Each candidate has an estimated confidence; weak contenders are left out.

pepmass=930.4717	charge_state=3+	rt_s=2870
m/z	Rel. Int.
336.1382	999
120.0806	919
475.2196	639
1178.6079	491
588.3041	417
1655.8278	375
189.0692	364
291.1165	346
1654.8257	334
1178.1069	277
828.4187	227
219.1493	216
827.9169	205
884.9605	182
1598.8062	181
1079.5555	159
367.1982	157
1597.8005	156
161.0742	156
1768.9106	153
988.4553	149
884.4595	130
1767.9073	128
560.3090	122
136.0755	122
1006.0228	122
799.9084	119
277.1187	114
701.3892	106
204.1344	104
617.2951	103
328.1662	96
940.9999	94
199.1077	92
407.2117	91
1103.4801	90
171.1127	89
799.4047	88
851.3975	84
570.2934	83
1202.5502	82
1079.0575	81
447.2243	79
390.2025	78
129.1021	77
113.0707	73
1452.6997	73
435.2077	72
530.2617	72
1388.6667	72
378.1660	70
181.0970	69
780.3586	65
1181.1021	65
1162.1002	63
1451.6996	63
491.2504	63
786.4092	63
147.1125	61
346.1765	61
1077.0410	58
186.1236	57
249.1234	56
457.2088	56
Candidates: {"GMFVPTFEIIGPIK(cam)VDHAYSYYGK": "70%"}
Peak labels: y1 (147.1125), y2 (204.1344), y3 (367.1982), y4 (530.2617), y5 (617.2951), y6 (780.3586), y7 (851.3975), y8 (988.4553), y9 (1103.4801), y10 (1202.5502), y13 (1597.8005), y13^2 (799.4047), y14 (1654.8257), y14^2 (827.9169), y15 (1767.9073), y15^2 (884.4595), y16^2 (940.9999), y18^2 (1079.0575), y20^2 (1178.1069), b2 (189.0692), b3 (336.1382), b4 (435.2077), y1-18 (129.1021), y2-18 (186.1236), a2 (161.0742), a4 (407.2117), internal-IG (171.1127), internal-PT-18 (181.0970), internal-PT (199.1077), internal-TF (249.1234), internal-FE (277.1187), internal-PTF-18 (328.1662), internal-PTF (346.1765), internal-TFE (378.1660), internal-FEI (390.2025), internal-PTFE (475.2196), internal-TFEI (491.2504), internal-PTFEI (588.3041), internal-PTFEII (701.3892), imm. F (120.0806), imm. Y (136.0755), y13^2 M+1 (799.9084), y14^2 M+1 (828.4187), y15^2 M+1 (884.9605), y18^2 M+1 (1079.5555), y20^2 M+1 (1178.6079), y13 M+1 (1598.8062), y14 M+1 (1655.8278), y15 M+1 (1768.9106)

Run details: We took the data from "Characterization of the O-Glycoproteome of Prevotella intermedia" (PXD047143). Source organism: Prevotella intermedia ATCC 25611 = DSM 20706. Prevotella intermedia was fractionated into membrane, soluble, detergent-extracted inner membrane and outer membrane vesicle samples to characterise its O-glycoproteome. Some membrane and vesicle samples were partially deglycosylated with trifluoromethanesulfonic acid. Proteins were separated by SDS-PAGE into 12 gel segments, digested and analysed by LC-MS/MS. Recorded for this sample: strain: ATCC 25611. The proteins had been digested by trypsin. Instrument = Orbitrap Fusion Lumos.